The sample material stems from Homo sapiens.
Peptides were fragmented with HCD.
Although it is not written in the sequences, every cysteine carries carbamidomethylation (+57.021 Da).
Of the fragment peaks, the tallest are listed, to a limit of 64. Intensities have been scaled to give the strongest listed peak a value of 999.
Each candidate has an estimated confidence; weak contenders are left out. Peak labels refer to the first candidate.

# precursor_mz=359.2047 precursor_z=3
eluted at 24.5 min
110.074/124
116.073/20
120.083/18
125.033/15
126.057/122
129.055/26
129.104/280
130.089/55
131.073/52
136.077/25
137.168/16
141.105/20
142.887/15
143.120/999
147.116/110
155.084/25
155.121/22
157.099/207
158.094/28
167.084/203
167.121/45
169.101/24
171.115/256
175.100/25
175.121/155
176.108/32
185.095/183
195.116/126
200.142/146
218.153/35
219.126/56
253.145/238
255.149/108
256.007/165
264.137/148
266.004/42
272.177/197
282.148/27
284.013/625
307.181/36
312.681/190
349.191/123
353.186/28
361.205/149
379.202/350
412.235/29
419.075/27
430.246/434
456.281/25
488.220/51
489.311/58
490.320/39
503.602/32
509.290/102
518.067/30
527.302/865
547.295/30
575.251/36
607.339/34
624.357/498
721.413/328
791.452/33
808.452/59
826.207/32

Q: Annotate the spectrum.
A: {"y(1) +R": 175.121, "y(2) +P": 272.177, "y(4) +AS": 430.246, "y(5) +P": 527.302, "y(6) +P": 624.357, "y(6)++": 312.681, "y(7) +P": 721.413, "y(7)++": 361.205, "b(2) +AV": 171.115, "y(1)-NH3": 158.094, "y(2)-NH3": 255.149, "y(4)-H2O": 412.235, "y(5)-H2O": 509.290, "a(2)": 143.120, "PA-CO internal": 141.105, "PS-CO internal": 157.099, "PS-H2O internal": 167.084, "PP-CO internal": 167.121, "PA internal": 169.101, "PS internal": 185.095, "PP internal": 195.116, "PSP-H2O internal": 264.137, "PSP internal": 282.148, "PPAS internal": 353.186, "PSPP internal": 379.202, "PSPPPA internal": 547.295}

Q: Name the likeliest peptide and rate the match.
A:
  AVPSPPPASPR (confidence 0.99)

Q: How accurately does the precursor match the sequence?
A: The theoretical value, m/z 359.2013, yields a relative error of +9.4 ppm.